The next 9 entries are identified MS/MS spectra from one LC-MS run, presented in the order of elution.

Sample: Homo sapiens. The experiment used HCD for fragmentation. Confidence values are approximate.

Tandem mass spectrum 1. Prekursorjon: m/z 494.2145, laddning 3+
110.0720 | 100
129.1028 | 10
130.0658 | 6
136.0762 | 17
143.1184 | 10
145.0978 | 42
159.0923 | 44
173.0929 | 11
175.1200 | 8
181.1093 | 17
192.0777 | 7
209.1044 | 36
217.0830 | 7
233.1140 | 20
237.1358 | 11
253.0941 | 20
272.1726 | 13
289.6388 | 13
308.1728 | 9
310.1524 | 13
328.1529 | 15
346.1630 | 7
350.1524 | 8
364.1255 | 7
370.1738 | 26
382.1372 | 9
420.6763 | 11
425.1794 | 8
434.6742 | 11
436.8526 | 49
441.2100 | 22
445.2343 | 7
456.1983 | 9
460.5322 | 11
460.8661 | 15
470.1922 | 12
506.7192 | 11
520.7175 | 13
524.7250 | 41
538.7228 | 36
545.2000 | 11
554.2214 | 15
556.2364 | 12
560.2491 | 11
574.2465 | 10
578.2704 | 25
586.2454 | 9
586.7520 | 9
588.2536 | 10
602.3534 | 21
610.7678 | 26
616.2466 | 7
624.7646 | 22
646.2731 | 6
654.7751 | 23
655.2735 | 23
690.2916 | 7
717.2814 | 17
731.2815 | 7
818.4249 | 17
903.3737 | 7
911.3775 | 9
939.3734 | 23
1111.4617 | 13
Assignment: TAHDEYWHAHVD
P(correct): 99%
Runners-up: -
Chemical formula: C66H85N19O21 | Error: +3.3 ppm | Cleavages seen: 10 of 11
Peak assignments:
110.0720,imm H
136.0762,imm Y
145.0978,a2
159.0923,imm W
173.0929,b2
181.1093,AH-28 internal
209.1044,AH internal
233.1140,y2
237.1358,HV internal
253.0941,HD internal
289.6388,y5^2
308.1728,AHV internal
310.1524,b3
346.1630,HAH internal
350.1524,YW internal
364.1255,HDE-18 internal
370.1738,y3
382.1372,HDE internal
425.1794,b4
436.8526,y10^3
441.2100,y4
445.2343,HAHV internal
460.5322,y11^3
460.8661,y11^3+i
520.7175,b8^2
545.2000,HDEY internal
554.2214,b5
556.2364,b9^2
578.2704,y5
586.2454,y9^2
586.7520,y9^2+i
624.7646,b10^2
654.7751,y10^2
655.2735,y10^2+i
690.2916,y11^2
717.2814,b6
903.3737,b7
1111.4617,b9

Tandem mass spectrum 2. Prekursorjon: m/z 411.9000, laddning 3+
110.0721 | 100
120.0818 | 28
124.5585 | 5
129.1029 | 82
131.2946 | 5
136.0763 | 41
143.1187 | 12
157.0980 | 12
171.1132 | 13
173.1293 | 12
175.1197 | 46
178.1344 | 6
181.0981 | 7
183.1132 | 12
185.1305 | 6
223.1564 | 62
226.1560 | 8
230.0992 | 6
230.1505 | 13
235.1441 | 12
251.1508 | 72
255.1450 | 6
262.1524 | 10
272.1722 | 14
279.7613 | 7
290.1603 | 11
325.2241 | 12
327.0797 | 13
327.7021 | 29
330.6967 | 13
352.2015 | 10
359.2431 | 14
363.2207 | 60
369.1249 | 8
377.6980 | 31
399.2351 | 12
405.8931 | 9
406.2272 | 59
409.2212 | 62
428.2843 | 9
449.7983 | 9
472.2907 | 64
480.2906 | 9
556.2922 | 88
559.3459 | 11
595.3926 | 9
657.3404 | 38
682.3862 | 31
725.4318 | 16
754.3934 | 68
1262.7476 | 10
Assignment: HLTKPTFFSR
P(correct): 99%
Runners-up: -
Chemical formula: C58H88N16O14 | Error: +9.4 ppm | Cleavages seen: 8 of 9
Peak assignments:
110.0721,imm H
120.0818,imm F
175.1197,y1
223.1564,a2
226.1560,KP internal
230.1505,TK internal
251.1508,b2
262.1524,y2
330.6967,b6-18^2
352.2015,b3
377.6980,y6^2
405.8931,p-18^3
406.2272,p-17^3
409.2212,y3
480.2906,b4
556.2922,y4
559.3459,b5-18
657.3404,y5
754.3934,y6

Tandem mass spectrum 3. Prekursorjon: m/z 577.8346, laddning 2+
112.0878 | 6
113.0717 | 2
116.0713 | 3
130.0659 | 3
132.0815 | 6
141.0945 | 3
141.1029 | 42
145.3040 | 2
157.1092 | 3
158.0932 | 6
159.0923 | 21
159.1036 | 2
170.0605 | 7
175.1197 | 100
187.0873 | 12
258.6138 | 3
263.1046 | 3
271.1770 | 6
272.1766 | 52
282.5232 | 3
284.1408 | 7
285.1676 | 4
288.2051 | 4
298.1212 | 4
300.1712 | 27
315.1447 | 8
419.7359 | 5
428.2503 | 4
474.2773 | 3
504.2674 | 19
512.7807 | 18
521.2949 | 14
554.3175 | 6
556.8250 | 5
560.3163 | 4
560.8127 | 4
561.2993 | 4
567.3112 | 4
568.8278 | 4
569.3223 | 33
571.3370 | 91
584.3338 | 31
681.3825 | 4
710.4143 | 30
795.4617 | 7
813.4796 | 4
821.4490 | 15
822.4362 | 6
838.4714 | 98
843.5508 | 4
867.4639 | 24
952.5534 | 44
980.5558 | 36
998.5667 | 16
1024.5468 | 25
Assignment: LWQRPWLR
P(correct): 90%
Runners-up: -
Chemical formula: C56H83N17O10 | Error: +3.3 ppm | Cleavages seen: 6 of 7
Peak assignments:
112.0878,imm R-17
157.1092,y1-18
158.0932,y1-17
159.0923,imm W
175.1197,y1
271.1770,y2-17
272.1766,a2
284.1408,PW internal
285.1676,QR internal
288.2051,y2
300.1712,b2
315.1447,WQ internal
419.7359,y6-17^2
428.2503,y6^2
474.2773,y3
512.7807,y7-17^2
521.2949,y7^2
554.3175,y4-17
567.3112,b4-17
568.8278,p-18^2
569.3223,p-17^2
571.3370,y4
584.3338,b4
681.3825,b5
710.4143,y5-17
838.4714,y6-17
867.4639,b6
952.5534,a7
980.5558,b7
1024.5468,y7-17

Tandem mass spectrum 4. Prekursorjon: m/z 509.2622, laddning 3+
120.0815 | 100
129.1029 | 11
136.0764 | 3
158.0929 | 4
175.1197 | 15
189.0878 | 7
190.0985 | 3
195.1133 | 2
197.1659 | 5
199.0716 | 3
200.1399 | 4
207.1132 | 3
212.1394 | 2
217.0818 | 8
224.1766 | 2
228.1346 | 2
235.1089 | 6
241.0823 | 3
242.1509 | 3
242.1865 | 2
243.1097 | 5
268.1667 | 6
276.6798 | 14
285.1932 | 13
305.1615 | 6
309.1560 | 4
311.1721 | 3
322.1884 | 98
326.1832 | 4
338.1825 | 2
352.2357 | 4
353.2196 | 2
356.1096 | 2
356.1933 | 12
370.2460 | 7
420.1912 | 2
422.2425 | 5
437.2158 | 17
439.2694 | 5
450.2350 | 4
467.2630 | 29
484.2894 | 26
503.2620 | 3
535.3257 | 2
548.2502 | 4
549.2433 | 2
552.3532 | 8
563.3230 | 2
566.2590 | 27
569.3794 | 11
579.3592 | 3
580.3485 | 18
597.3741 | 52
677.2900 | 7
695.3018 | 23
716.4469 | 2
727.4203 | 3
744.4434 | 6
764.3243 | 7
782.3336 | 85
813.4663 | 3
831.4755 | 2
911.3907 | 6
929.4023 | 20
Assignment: KIQNIFSEEDFR
P(correct): 99%
Runners-up: -
Chemical formula: C68H104N18O22 | Error: +4.9 ppm | Cleavages seen: 10 of 11
Peak assignments:
120.0815,imm F
158.0929,y1-17
175.1197,y1
189.0878,SE-28 internal
199.0716,SE-18 internal
200.1399,NI-28 internal
207.1132,FS-28 internal
217.0818,SE internal
224.1766,b2-18
228.1346,NI internal
235.1089,FS internal
242.1509,IQ internal
242.1865,b2
243.1097,QN internal
305.1615,y2-17
322.1884,y2
352.2357,b3-18
353.2196,b3-17
356.1933,IQN internal
370.2460,b3
420.1912,y3-17
437.2158,y3
467.2630,b4-17
484.2894,b4
503.2620,p-18^3
548.2502,y4-18
566.2590,y4
569.3794,a5
579.3592,b5-18
580.3485,b5-17
597.3741,b5
677.2900,y5-18
695.3018,y5
716.4469,a6
727.4203,b6-17
744.4434,b6
764.3243,y6-18
782.3336,y6
813.4663,b7-18
831.4755,b7
911.3907,y7-18
929.4023,y7

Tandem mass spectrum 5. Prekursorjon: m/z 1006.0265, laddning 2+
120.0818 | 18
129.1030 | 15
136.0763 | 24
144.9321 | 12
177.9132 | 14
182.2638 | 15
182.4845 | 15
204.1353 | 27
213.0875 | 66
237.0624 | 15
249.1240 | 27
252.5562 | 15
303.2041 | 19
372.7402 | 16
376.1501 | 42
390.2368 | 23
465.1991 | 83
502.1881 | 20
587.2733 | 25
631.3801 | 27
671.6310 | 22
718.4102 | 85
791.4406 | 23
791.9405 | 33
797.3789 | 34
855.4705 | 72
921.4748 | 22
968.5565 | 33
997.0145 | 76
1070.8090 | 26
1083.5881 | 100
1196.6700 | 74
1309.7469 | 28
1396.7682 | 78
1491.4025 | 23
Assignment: LGGSDGGASILDLHSGALSVGK
P(correct): 99%
Runners-up: -
Chemical formula: C85H143N25O31 | Error: +0.1 ppm | Cleavages seen: 11 of 21
Peak assignments:
129.1030,y1-18
204.1353,y2
303.2041,y3
390.2368,y4
631.3801,y7
718.4102,y8
791.4406,y17^2
791.9405,y17^2+i
797.3789,b10-18
855.4705,y9
968.5565,y10
1083.5881,y11
1196.6700,y12
1309.7469,y13

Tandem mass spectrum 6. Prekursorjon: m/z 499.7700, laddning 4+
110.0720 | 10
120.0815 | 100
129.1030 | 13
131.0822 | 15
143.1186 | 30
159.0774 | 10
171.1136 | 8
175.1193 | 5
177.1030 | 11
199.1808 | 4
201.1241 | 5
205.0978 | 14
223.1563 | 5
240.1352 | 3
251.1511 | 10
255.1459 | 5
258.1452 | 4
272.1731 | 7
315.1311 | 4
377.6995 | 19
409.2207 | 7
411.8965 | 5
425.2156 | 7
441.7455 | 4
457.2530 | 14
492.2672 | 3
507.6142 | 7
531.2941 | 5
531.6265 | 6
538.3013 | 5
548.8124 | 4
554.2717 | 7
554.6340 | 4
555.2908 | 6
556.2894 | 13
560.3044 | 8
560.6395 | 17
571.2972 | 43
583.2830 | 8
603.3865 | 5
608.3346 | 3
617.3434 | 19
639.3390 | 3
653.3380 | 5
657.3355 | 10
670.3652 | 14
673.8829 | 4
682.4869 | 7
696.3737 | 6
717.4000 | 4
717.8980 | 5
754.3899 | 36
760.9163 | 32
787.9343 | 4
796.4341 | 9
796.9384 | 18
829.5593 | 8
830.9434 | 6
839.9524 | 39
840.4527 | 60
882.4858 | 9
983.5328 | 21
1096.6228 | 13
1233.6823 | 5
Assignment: FGISASSLHLTKPTFFSR
P(correct): 90%
Runners-up: -
Chemical formula: C93H142N24O25 | Error: -3.5 ppm | Cleavages seen: 15 of 17
Peak assignments:
110.0720,imm H
120.0815,imm F
131.0822,SA-28 internal
143.1186,GI-28 internal
159.0774,SA internal
171.1136,GI internal
175.1193,y1
177.1030,a2
201.1241,IS internal
205.0978,b2
223.1563,LH-28 internal
240.1352,GIS-18 internal
251.1511,LH internal
258.1452,GIS internal
377.6995,y6^2
409.2207,y3
411.8965,y10^3
425.2156,SSLH internal
441.7455,y7^2
492.2672,y8^2
507.6142,y13^3
531.2941,y14^3
531.6265,y14^3+i
548.8124,y9^2
556.2894,y4
560.3044,y15^3
608.3346,y10-18^2
617.3434,y10^2
657.3355,y5
673.8829,y11^2
717.4000,y12^2
717.8980,y12^2+i
754.3899,y6
760.9163,y13^2
796.4341,y14^2
830.9434,y15-18^2
839.9524,y15^2
840.4527,y15^2+i
882.4858,y7
983.5328,y8
1096.6228,y9
1233.6823,y10

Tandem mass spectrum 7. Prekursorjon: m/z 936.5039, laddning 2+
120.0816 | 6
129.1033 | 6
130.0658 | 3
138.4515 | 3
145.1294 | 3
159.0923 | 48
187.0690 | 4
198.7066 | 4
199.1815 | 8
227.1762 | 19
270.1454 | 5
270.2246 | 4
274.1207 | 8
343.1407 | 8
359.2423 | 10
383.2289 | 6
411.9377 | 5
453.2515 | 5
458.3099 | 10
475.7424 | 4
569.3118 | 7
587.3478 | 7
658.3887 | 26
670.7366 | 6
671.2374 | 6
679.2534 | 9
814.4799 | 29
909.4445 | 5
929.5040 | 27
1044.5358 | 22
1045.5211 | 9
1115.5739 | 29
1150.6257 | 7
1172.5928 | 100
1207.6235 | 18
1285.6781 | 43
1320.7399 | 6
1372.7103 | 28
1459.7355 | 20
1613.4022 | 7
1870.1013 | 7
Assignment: LLWSSLGADDGVAEVLAR
P(correct): 99%
Runners-up: -
Chemical formula: C83H134N22O27 | Error: +7.7 ppm | Cleavages seen: 13 of 17
Peak assignments:
159.0923,imm W
199.1815,a2
227.1762,b2
274.1207,WS internal
359.2423,y3
458.3099,y4
569.3118,b5-18
587.3478,y5
658.3887,y6
814.4799,y8
929.5040,y9
1044.5358,y10
1115.5739,y11
1172.5928,y12
1285.6781,y13
1372.7103,y14
1459.7355,y15

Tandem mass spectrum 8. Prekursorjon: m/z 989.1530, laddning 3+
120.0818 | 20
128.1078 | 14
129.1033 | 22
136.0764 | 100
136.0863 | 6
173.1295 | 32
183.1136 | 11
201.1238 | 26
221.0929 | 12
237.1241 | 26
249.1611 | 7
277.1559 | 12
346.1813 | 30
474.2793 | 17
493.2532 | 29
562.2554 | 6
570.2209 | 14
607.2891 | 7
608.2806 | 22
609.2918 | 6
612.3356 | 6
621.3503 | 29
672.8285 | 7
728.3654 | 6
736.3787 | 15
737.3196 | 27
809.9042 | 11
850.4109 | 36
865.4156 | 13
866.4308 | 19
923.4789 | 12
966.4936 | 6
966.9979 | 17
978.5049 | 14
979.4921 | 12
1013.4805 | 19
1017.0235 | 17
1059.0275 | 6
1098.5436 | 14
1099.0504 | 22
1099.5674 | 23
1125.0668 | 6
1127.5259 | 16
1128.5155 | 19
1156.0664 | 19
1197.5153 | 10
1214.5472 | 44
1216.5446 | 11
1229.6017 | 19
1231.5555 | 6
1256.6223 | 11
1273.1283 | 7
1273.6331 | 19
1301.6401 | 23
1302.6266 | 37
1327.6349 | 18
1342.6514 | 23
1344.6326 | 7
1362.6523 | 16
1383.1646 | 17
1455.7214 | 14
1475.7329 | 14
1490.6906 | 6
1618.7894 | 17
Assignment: KVTYGSFDYTSLLYLSNYLEDFGGGR
P(correct): 90%
Runners-up: -
Chemical formula: C137H197N31O43 | Error: +6.4 ppm | Cleavages seen: 11 of 25
Peak assignments:
120.0818,imm F
136.0764,imm Y
173.1295,VT-28 internal
183.1136,VT-18 internal
201.1238,VT internal
221.0929,YG internal
249.1611,LY-28 internal
277.1559,LY internal
346.1813,y4
474.2793,b4-18
493.2532,y5
608.2806,y6
672.8285,b12-18^2
737.3196,y7
850.4109,y8
1013.4805,y9
1127.5259,y10
1197.5153,y11-17
1214.5472,y11
1231.5555,b11-18
1301.6401,b22-18^2
1327.6349,y12
1344.6326,b12-18
1362.6523,b12
1475.7329,b13
1490.6906,y13

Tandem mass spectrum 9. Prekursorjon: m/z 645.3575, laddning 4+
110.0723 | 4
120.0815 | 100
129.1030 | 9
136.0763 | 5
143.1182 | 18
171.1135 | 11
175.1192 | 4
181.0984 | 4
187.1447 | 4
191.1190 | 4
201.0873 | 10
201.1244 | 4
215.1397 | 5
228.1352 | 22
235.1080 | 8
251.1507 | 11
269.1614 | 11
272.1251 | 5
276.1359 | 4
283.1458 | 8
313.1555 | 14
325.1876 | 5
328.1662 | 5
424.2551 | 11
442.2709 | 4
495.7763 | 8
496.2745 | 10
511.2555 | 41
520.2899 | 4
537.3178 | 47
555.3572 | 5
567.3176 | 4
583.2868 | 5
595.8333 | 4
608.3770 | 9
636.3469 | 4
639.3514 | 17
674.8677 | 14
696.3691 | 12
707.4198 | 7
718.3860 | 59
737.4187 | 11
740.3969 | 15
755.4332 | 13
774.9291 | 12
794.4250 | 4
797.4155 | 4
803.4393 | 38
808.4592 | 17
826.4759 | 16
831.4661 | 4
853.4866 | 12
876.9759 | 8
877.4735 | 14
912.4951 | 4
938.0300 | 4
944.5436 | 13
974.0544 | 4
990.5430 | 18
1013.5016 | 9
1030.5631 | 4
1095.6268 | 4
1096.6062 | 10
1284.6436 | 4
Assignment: VQLTIAEAFGISASSLHLTKPTFF
P(correct): 99%
Runners-up: -
Chemical formula: C121H188N28O34 | Error: +6.4 ppm | Cleavages seen: 16 of 23
Peak assignments:
110.0723,imm H
120.0815,imm F
143.1182,GI-28 internal
171.1135,GI internal
187.1447,LT-28 internal
201.0873,AE internal
201.1244,IS internal
215.1397,LT internal
228.1352,b2
251.1507,LH internal
272.1251,AEA internal
276.1359,AFG internal
313.1555,y2
424.2551,b4-18
442.2709,b4
495.7763,y8^2
496.2745,y8^2+i
511.2555,y4
555.3572,b5
595.8333,y10^2
608.3770,b6-18
639.3514,y5
674.8677,y12^2
718.3860,y13^2
737.4187,b7-18
740.3969,y6
755.4332,b7
774.9291,y14^2
794.4250,y15-18^2
803.4393,y15^2
808.4592,b8-18
826.4759,b8
853.4866,y7
876.9759,y16^2
877.4735,y16^2+i
912.4951,y17^2
990.5430,y8
1030.5631,b10